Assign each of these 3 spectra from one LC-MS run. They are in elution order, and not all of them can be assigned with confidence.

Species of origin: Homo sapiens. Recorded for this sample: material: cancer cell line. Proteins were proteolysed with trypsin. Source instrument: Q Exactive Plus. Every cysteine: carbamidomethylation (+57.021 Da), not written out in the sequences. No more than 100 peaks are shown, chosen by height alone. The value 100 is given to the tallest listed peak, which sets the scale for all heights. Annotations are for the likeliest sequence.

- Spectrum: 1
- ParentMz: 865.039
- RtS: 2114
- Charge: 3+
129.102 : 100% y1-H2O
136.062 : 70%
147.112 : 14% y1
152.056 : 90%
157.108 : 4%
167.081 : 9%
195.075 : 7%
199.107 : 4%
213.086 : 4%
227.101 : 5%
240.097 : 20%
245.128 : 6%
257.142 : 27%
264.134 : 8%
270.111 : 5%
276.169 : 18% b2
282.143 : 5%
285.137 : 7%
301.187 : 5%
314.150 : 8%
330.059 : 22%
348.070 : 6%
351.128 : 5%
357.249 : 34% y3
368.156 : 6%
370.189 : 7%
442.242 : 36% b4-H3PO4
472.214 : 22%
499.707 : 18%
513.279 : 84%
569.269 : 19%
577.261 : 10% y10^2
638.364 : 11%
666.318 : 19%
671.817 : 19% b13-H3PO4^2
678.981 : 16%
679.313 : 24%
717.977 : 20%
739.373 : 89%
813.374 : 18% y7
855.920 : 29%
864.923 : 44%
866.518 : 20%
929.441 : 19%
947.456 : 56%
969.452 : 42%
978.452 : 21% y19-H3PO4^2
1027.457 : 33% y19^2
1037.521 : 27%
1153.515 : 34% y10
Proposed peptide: KFPS[Phospho]PPHSSNGHSPQDTSTS[Phospho]PIK (uncertain) or KFPS[Phospho]PPHSSNGHSPQDT[Phospho]STSPIK (outside chance) or KFPS[Phospho]PPHSSNGHSPQDTS[Phospho]TSPIK (outside chance) or KFPS[Phospho]PPHSSNGHSPQDTST[Phospho]SPIK (outside chance)
The fragments leave the site open.

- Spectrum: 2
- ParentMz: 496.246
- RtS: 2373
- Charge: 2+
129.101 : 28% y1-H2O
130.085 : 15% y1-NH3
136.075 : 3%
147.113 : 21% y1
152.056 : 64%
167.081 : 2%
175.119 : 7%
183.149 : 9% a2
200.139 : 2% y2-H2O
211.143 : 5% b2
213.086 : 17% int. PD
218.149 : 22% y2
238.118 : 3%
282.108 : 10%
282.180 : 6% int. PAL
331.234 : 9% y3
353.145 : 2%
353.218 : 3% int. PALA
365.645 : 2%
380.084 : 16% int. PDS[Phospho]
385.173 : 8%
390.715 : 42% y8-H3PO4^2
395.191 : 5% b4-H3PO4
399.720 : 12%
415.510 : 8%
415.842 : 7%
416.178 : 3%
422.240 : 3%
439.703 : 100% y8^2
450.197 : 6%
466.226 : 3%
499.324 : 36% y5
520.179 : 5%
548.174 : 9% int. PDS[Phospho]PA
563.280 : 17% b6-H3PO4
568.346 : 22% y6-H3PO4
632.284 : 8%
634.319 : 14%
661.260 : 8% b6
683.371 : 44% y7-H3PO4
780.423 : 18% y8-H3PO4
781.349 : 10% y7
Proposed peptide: LPDS[Phospho]PALAK (secure)

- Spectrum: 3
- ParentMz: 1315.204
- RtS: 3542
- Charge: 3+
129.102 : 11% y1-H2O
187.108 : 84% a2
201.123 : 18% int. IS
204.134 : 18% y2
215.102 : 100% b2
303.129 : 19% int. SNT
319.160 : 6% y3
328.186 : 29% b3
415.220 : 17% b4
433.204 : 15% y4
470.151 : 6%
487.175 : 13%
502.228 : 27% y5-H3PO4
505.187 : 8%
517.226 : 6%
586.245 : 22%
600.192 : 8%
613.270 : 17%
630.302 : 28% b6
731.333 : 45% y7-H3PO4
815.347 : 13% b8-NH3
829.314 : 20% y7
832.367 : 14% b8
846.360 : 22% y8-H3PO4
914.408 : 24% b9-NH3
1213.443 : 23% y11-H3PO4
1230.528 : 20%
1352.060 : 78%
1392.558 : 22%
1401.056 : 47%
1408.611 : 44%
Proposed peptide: DVISNTSDVIGTCEAADVAQKVDEDS[Phospho]AEDTQS[Phospho]NDGK (favoured) or DVISNTSDVIGT[Phospho]CEAADVAQKVDEDSAEDTQS[Phospho]NDGK (outside chance) or DVISNTSDVIGTCEAADVAQKVDEDS[Phospho]AEDT[Phospho]QSNDGK (outside chance)
The fragments leave the site open.